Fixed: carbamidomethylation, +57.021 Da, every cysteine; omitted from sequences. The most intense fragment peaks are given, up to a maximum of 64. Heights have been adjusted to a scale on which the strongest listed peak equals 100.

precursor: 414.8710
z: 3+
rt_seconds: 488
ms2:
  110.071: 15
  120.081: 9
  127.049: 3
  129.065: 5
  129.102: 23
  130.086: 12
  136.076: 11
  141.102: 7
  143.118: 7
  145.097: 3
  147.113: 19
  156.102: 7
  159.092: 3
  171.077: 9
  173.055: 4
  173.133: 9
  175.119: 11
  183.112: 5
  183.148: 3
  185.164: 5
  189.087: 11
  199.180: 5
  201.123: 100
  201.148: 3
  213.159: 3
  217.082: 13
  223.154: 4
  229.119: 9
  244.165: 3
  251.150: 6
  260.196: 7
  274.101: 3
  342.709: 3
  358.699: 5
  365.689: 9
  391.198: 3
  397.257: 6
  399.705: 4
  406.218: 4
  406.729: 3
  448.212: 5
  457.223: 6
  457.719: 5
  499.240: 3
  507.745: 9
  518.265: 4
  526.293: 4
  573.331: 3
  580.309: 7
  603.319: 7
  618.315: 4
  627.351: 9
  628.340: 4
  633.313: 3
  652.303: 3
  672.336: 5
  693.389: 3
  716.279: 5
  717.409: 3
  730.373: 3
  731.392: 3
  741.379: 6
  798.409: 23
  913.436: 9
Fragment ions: a2 201.123; y1-H2O 129.102; y7 798.409; y1 147.113; imm H 110.071; internal-TD 217.082; y1-NH3 130.086; internal-TD-CO 189.087; y5 627.351; y8 913.436; b2 229.119; y9(2+) 507.745; y2 260.196; y6 741.379; internal-HL 251.150; y3 397.257; y8(2+) 457.223; y8-H2O(2+) 448.212; y4 526.293; y7(2+) 399.705; internal-DG 173.055; internal-HL-CO 223.154; y7-NH3(2+) 391.198; y9-NH3(2+) 499.240; internal-TDG 274.101
Interpretation: DITDGNTEHLK [0.99]
Theoretical neutral mass: 1241.5888 Da; Share of listed intensity explained: 61%; Bonds covered: 9 of 10; Measured neutral mass: 1241.591 Da; Peptide ends: one end was not made by the enzyme

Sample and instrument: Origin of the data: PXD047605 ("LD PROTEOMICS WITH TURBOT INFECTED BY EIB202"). Organism(s): Scophthalmus maximus. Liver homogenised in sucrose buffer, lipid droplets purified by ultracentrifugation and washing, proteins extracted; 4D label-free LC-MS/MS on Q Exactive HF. Recorded for this sample: material: liver lipid droplets; time: 48 hours post-injection; treatment: PBS injection (control). Enzymatic digestion was performed using trypsin. Fragmentation by HCD; spectra measured on Q Exactive HF.